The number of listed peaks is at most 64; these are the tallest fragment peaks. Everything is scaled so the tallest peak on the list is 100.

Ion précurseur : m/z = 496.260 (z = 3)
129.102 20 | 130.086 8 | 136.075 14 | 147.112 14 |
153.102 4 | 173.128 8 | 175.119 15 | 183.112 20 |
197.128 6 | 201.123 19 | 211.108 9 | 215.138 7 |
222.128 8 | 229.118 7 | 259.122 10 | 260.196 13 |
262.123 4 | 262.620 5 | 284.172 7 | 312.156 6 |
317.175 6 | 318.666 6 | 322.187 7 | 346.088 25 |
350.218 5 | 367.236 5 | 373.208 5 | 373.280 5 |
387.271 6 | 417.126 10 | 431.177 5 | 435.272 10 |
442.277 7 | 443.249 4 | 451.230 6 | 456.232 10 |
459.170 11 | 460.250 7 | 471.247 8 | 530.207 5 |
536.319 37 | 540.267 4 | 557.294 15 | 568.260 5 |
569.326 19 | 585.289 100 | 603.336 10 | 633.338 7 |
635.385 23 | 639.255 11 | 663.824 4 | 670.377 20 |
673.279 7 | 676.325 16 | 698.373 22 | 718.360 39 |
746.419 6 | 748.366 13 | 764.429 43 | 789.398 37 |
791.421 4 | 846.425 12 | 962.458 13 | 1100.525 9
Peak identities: y1-H2O = 129.102, y1-NH3 = 130.086, y1 = 147.112, y2 = 260.196, int(DDD) = 346.088, y3 = 373.280, int(ADDD) = 417.126, a3 = 443.249, int(DDDL) = 459.170, b3 = 471.247, a4 = 557.294, b4-NH3 = 568.260, b4 = 585.289, y5 = 603.336, a5 = 670.377, b5 = 698.373, y6 = 718.360, y7 = 789.398
ID: RQWNLADDDLLK
Conf.: 99%
Intensity explained: 44%; Backbone bonds with an ion: 8 of 11; Observed mass: 1485.758 Da; Order taken from the database: R1-W3

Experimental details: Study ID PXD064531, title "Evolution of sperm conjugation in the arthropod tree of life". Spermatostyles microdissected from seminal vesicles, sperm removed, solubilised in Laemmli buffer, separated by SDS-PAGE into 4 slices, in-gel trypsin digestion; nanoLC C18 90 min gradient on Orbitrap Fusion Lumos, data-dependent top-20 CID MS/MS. Sample details: organism: Cuerna striata; material: spermatostyles (pooled from several males); extract: SDS-PAGE gel slice, in-gel tryptic digest; fraction: gel slice 2. The digestion used trypsin. Instrument for these spectra: Orbitrap Fusion Lumos.